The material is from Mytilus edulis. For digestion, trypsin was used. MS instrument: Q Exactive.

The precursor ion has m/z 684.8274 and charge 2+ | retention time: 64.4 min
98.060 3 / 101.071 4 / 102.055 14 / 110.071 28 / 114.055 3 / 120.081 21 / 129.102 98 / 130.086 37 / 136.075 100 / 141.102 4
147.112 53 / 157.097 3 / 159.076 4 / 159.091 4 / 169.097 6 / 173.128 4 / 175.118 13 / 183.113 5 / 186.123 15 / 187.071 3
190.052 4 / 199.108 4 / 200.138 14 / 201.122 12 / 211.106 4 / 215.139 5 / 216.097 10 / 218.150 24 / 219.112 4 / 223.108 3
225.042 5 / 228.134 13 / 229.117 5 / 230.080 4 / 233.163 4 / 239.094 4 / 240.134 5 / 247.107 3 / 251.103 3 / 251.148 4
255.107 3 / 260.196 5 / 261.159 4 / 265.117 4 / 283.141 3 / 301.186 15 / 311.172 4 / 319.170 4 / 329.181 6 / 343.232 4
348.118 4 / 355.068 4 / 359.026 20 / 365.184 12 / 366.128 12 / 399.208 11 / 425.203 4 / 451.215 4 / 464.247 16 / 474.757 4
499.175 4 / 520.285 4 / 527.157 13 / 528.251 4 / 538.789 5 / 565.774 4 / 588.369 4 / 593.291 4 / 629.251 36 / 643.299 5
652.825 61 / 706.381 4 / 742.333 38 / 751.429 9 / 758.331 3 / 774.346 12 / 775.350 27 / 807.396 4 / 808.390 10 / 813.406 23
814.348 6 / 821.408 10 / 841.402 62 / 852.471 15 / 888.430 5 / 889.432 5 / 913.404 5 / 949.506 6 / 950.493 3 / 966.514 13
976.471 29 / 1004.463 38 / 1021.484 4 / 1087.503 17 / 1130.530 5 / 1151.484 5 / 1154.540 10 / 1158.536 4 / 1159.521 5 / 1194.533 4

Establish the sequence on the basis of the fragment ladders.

Precursor record: m/z 684.8274 | charge 2+ | neutral mass 1367.640 Da.

Here is the y series, read from the C-terminus and starting from water plus a proton (19.018):
y1 147.112: +128.094 = K
y2 218.150: +71.038 = A
y3 365.184: +147.034 = M(+15.99)
y4 528.251: +163.067 = Y
Subtract the last y ion from the whole peptide (MH+): 840.40 = a gap (residues unknown)

b ions read from the N-terminal end; the starting point is a proton (1.007):
b1 114.055: +113.048 = A with the terminal +42.01
b(n) 629.251: +515.196 = a gap (residues unknown)
b(n) 742.333: +113.082 = L/I
b(n) 841.402: +99.069 = V
b(n) 1004.463: +163.061 = Y
From the last b ion to the whole peptide (MH+, less water): 346.17 = a gap (residues unknown)

These steps get as far as (ac)-A<515.196>LVYM(ox)AK, leaving the gaps open. Any L could be I.

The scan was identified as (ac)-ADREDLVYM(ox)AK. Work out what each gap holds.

515.196 Da is DRED, whose residues add up to 515.198.
Whole peptide: calculated 1367.639 Da, measured 1367.640.

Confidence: high
Ions assigned:
102.055,immonium E
114.055,b1
129.102,y1-H2O
130.086,y1-NH3
136.075,immonium Y
147.112,y1
200.138,y2-H2O
201.122,y2-NH3
218.150,y2
301.186,y3-CH4SO
365.184,y3
464.247,y4-CH4SO
528.251,y4
629.251,b5
652.825,precursor-CH4SO++
742.333,b6
813.406,a7
841.402,b7
976.471,a8
1004.463,b8
1087.503,b9-CH4SO
1158.536,b10-CH4SO